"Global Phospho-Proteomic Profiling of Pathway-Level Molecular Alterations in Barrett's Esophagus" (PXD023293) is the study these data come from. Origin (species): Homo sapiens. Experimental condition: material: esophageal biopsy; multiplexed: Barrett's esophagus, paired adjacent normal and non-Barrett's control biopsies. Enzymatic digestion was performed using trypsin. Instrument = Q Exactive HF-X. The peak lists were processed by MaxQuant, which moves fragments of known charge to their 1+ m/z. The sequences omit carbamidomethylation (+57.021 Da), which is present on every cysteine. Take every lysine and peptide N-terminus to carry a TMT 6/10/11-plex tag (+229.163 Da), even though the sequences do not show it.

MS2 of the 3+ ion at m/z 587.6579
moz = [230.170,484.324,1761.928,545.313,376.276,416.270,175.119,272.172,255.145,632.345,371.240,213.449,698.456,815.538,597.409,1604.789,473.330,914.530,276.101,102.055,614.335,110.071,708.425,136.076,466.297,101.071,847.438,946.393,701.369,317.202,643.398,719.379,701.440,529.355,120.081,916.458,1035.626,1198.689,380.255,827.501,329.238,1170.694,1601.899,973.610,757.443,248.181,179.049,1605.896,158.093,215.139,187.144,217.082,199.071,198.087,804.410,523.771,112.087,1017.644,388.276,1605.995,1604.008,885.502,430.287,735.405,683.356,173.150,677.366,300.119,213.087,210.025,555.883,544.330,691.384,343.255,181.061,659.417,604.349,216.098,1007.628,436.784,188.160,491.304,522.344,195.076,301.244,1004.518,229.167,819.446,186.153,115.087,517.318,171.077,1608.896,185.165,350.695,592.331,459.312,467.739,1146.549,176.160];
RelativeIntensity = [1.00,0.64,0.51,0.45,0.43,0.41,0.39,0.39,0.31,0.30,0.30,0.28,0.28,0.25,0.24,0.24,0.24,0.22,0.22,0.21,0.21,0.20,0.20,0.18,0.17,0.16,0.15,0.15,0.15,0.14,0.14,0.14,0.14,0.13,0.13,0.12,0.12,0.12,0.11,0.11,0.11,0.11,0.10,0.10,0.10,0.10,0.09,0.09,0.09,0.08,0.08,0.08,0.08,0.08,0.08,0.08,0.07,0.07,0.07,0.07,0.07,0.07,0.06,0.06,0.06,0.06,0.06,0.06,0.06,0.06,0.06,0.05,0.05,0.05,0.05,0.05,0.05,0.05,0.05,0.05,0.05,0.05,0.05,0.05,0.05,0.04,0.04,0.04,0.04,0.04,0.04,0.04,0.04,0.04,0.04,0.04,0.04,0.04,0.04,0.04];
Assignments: y1 175.119 | y2 272.172 | y3 371.240 | y4 484.324 | y5 597.409 | y6 698.456 | y7 827.501 | y8 914.530 | b1 317.202 | b2 416.270 | b3 545.313 | b4 632.345 | b5 719.379 | b6 847.438 | y1-NH3 158.093 | y2-NH3 255.145 | b4-H2O 614.335 | b5-H2O 701.369 | b7-H2O 916.458 | b9-H2O 1146.549 | a2 388.276 | a3 517.318 | a4 604.349 | a5 691.384 | a6 819.446 | imm(Q) 101.071 | imm(E) 102.055 | imm(R-NH3) 112.087 | cleaved tag 230.170
Proposed peptides: {"SVESSQSETLIVPR": 0.99}
Modifications: only the fixed ones; Formula: C72[13C]4H130N19[15N]O27; Theoretical neutral mass: 1759.9519 Da; Precursor error: -0.0 ppm; Cleavages seen: 13 of 13; Neutral mass: 1759.952 Da